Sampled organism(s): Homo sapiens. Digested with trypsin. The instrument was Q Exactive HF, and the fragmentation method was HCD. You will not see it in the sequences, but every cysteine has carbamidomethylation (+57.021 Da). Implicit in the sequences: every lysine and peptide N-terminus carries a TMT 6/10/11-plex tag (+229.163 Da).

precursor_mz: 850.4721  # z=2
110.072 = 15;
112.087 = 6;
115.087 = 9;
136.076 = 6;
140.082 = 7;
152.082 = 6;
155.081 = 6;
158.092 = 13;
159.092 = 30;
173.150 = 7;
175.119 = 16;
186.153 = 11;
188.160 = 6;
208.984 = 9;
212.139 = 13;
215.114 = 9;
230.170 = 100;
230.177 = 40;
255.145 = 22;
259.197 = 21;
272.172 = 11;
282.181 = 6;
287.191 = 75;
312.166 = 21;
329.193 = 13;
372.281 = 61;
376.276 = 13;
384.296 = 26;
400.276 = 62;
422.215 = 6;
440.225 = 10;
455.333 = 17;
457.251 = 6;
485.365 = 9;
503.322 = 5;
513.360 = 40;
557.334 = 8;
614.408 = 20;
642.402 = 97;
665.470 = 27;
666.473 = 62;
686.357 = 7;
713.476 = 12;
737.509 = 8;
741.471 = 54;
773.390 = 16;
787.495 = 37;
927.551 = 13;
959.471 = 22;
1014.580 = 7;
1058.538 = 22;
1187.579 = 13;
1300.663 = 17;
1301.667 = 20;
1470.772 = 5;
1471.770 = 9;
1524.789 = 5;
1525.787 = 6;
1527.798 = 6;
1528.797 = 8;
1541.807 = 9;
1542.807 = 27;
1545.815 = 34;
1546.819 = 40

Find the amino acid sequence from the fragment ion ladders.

With a charge of 2+, the precursor at m/z 850.4721 amounts to 1698.930 Da as a neutral molecule.

Reading the y ions from the C-terminus, with water plus a proton (19.018) as the start:
y1 175.119: +156.101 = R
y2 272.172: +97.053 = P
y3 329.193: +57.021 = G
y4 457.251: +128.058 = Q
y6 686.357: +229.106 = a gap that fits Q + T (order open)
y7 773.390: +87.033 = S
y8 959.471: +186.081 = W
y9 1058.538: +99.067 = V
y10 1187.579: +129.041 = E
y11 1300.663: +113.084 = L/I
Gap from the last y ion to MH+: 399.27 = a gap that fits A + V, or G + L/I, after taking off the terminal +229.16 (order open)

b-ion ladder, read starting at the N-terminus, from a single proton (1.007):
b1 287.191: +286.184 = G with the terminal +229.16
b2 400.276: +113.085 = L/I
b3 513.360: +113.084 = L/I
b4 642.402: +129.042 = E
b5 741.471: +99.069 = V
b6 927.551: +186.080 = W
b7 1014.580: +87.029 = S

Partial sequence: GLLEVWS(229.106 Da)QGPR. Each L may be isoleucine.

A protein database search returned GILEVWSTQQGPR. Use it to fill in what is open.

- TQ: calculated 229.106, observed 229.106
Total: 1698.926 Da calculated, 1698.930 Da from the precursor.

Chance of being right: 0.99
Fragment assignments: {"112.087": "Imm-R-NH3", "155.081": "internal GP", "158.092": "y1-NH3", "159.092": "Imm-W", "175.119": "y1", "230.170": "cleaved tag", "255.145": "y2-NH3", "259.197": "a1", "272.172": "y2", "287.191": "b1", "312.166": "y3-NH3", "329.193": "y3", "372.281": "a2", "400.276": "b2", "440.225": "y4-NH3", "457.251": "y4", "485.365": "a3", "513.360": "b3", "614.408": "a4", "642.402": "b4", "686.357": "y6", "713.476": "a5", "741.471": "b5", "773.390": "y7", "927.551": "b6", "959.471": "y8", "1014.580": "b7", "1058.538": "y9", "1187.579": "y10", "1300.663": "y11", "1301.667": "y11 isotope"}